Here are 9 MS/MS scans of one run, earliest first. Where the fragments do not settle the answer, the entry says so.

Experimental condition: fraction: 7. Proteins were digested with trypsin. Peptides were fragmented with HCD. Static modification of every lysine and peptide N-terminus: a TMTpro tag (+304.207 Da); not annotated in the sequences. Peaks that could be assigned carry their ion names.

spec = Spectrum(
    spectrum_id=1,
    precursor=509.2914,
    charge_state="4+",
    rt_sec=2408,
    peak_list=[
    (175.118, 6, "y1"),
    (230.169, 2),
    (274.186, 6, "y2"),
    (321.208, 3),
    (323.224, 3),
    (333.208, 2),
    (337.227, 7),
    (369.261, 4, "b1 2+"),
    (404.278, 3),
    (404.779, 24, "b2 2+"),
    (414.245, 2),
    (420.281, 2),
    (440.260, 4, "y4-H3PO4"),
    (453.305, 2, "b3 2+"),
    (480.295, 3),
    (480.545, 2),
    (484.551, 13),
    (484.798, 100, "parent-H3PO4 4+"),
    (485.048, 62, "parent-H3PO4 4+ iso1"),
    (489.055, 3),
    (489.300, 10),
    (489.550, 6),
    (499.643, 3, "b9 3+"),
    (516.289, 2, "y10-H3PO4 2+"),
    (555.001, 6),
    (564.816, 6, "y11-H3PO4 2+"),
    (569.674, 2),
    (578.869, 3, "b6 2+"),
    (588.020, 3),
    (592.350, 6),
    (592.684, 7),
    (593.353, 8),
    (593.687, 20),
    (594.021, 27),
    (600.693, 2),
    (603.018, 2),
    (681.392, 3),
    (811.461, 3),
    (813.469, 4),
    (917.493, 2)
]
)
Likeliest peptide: KAPPPGPSRPS(+79.97)VR
Assignment confidence: leaning, 80%
Close rivals: KAPPPGPS(+79.97)RPSVR (doubtful, 15%)

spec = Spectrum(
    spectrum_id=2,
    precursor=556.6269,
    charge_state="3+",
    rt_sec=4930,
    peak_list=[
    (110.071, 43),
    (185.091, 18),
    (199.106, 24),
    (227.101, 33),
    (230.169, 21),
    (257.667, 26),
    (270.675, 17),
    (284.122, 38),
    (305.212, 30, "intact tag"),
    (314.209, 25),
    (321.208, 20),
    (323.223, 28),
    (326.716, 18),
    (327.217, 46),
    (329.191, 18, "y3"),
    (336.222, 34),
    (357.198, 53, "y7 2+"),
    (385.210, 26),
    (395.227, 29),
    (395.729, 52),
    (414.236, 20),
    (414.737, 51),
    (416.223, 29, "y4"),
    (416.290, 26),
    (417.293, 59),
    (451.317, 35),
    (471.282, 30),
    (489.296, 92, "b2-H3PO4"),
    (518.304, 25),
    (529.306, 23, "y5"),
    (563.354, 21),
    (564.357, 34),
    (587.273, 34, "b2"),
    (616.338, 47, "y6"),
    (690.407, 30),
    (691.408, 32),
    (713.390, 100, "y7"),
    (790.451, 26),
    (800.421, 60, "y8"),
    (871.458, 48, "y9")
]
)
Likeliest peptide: TT(+79.97)PLASPSLSPGR
Assignment confidence: leaning, 75%
Close rivals: T(+79.97)TPLASPSLSPGR (doubtful, 20%)

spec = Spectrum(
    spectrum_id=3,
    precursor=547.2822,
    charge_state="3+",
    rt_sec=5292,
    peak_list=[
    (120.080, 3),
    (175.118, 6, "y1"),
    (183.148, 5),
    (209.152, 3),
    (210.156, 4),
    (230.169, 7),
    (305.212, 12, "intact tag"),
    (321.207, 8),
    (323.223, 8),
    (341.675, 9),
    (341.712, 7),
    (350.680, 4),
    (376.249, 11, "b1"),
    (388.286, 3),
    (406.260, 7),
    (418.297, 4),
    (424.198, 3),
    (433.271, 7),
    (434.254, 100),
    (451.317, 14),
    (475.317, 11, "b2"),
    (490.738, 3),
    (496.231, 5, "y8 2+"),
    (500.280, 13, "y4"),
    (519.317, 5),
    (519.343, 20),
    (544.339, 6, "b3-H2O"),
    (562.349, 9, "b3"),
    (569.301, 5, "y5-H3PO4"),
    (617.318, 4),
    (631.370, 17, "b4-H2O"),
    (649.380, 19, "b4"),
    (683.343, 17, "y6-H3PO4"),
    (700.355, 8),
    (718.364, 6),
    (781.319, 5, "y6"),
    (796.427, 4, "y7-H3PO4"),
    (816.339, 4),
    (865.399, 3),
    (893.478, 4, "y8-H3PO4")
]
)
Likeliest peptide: AVSSPLNS(+79.97)PLDR
Assignment confidence: confident, 99%
Cleavage: one end was not made by the enzyme

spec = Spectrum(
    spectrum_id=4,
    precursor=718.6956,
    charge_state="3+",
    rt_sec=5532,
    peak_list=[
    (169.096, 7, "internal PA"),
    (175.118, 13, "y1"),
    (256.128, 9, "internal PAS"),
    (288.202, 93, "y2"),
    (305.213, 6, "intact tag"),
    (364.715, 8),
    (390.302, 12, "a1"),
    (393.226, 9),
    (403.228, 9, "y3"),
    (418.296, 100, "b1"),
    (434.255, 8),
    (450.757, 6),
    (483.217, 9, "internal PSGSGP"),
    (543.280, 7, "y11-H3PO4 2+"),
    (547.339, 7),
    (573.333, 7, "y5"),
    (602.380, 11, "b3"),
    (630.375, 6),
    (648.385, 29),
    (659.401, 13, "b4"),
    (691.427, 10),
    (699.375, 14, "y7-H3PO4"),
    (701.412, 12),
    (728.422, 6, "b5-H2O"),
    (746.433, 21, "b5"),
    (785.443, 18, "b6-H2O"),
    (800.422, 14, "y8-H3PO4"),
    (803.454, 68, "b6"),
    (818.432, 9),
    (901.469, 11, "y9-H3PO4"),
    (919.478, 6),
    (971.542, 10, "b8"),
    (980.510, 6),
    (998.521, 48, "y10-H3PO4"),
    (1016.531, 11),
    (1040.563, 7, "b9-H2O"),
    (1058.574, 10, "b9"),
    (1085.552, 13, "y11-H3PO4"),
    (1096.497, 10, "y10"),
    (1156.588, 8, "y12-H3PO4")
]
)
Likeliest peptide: LPSGSGPASPTTGS(+79.97)AVDIR
Assignment confidence: fairly confident, 90%

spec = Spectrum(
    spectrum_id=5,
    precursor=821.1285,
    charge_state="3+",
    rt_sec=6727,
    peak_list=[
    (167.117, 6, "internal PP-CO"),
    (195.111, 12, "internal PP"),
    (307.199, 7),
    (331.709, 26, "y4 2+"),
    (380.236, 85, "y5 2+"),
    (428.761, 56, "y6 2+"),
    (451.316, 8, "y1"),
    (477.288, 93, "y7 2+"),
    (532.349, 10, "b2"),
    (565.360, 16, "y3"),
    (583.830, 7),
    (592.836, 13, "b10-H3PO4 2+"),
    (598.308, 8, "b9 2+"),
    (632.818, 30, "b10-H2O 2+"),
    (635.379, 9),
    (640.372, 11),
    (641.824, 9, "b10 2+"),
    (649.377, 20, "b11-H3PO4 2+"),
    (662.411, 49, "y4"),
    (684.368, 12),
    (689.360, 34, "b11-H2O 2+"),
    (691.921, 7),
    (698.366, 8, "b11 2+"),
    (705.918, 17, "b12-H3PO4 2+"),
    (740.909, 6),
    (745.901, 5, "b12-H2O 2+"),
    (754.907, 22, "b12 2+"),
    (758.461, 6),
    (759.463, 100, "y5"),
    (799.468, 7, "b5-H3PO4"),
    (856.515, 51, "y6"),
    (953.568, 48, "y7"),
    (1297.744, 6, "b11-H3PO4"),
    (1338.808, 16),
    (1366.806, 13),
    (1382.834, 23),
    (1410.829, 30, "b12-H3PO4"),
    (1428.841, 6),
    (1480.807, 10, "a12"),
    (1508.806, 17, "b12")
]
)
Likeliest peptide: ARPTS(+79.97)AGGLSLLPPPPGGK
Assignment confidence: tentative, 60%
Close rivals: ARPT(+79.97)SAGGLSLLPPPPGGK (doubtful, 20%); ARPTSAGGLS(+79.97)LLPPPPGGK (doubtful, 15%)

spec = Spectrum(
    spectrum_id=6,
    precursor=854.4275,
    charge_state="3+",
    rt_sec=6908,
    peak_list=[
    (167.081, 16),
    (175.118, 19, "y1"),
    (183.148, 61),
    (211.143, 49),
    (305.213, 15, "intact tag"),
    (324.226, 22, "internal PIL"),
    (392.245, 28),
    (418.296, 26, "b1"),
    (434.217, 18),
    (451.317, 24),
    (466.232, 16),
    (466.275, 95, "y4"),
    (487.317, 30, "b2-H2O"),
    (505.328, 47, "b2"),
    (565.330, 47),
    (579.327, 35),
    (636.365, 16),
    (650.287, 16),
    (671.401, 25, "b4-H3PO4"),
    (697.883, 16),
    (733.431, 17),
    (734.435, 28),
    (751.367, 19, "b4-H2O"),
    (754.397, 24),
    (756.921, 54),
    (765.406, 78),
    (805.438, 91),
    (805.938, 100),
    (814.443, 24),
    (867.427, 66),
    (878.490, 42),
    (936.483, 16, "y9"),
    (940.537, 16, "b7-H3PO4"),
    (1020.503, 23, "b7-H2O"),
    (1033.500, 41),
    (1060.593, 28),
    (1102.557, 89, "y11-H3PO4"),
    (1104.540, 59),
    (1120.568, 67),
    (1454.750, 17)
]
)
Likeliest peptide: LSPS(+79.97)PTAPILPS(+79.97)GPSTQPPPR
Assignment confidence: doubtful, 35%
Close rivals: LSPS(+79.97)PT(+79.97)APILPSGPSTQPPPR (doubtful, 35%)

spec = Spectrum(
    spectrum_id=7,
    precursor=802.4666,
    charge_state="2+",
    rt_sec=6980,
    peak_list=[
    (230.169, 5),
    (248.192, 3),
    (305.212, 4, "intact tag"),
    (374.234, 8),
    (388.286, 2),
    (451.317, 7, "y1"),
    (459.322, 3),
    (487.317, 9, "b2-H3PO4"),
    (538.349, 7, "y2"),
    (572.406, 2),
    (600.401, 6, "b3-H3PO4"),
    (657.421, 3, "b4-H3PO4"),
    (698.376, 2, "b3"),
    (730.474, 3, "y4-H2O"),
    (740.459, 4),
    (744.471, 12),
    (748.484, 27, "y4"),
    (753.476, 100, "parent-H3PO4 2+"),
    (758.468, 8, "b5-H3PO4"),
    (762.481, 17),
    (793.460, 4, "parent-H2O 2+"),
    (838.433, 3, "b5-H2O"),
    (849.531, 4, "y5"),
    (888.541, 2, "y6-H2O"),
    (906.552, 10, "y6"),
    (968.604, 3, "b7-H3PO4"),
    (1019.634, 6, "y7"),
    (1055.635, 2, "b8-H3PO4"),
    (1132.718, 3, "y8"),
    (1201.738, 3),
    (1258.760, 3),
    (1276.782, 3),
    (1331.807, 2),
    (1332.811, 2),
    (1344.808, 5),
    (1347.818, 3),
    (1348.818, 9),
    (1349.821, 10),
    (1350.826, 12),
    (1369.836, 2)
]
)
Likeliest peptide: S(+79.97)ILGTPLSK
Assignment confidence: confident, 99%

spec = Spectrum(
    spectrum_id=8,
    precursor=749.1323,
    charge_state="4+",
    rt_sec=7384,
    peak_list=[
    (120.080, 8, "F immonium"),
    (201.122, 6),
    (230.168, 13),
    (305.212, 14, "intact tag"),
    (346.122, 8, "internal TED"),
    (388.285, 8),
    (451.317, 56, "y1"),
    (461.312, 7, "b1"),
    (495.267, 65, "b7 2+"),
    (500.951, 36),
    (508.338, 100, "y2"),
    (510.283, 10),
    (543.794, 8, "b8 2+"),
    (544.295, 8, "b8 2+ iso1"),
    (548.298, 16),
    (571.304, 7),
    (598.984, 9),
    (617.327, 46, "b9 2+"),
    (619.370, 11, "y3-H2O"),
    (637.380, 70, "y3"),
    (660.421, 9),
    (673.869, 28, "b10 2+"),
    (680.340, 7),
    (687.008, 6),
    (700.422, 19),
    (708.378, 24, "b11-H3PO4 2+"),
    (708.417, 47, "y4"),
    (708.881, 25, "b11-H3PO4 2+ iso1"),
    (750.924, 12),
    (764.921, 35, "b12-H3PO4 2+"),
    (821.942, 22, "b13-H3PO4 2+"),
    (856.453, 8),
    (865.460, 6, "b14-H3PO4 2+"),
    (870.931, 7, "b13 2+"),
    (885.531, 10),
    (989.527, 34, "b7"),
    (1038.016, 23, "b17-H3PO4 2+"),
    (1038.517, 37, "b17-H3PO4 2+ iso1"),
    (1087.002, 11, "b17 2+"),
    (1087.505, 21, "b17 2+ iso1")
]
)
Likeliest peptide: RPAASSDPFLS(+79.97)LNSTEDLAEGK
Assignment confidence: confident, 99%

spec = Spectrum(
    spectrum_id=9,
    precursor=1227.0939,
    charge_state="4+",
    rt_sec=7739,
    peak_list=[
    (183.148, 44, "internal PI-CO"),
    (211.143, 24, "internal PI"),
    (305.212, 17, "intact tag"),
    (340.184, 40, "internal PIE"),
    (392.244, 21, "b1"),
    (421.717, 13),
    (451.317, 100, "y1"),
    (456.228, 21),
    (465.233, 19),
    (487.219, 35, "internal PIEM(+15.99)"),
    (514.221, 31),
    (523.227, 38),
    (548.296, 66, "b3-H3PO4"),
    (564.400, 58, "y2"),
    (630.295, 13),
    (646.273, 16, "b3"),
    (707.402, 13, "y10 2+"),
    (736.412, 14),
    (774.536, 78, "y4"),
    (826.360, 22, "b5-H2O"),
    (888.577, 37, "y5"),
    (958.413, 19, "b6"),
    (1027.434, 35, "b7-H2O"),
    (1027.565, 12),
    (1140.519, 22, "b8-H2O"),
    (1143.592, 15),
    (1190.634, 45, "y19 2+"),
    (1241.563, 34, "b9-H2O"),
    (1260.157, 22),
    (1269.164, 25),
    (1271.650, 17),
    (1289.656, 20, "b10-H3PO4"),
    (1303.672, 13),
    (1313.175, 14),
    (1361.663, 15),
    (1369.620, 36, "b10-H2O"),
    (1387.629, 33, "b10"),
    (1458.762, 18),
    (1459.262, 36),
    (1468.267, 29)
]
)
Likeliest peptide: SSS(+79.97)PTNSLTQPIEM(+15.99)PTLSSS(+79.97)PTEERPTVGPGQQDNPLLK
Assignment confidence: doubtful, 25%
Close rivals: SSS(+79.97)PTNS(+79.97)LTQPIEM(+15.99)PTLSSSPTEERPTVGPGQQDNPLLK (doubtful, 15%); SS(+79.97)SPTNSLTQPIEM(+15.99)PTLSSS(+79.97)PTEERPTVGPGQQDNPLLK (doubtful, 10%); SSS(+79.97)PTNSLTQPIEM(+15.99)PTLS(+79.97)SSPTEERPTVGPGQQDNPLLK (doubtful, 5%)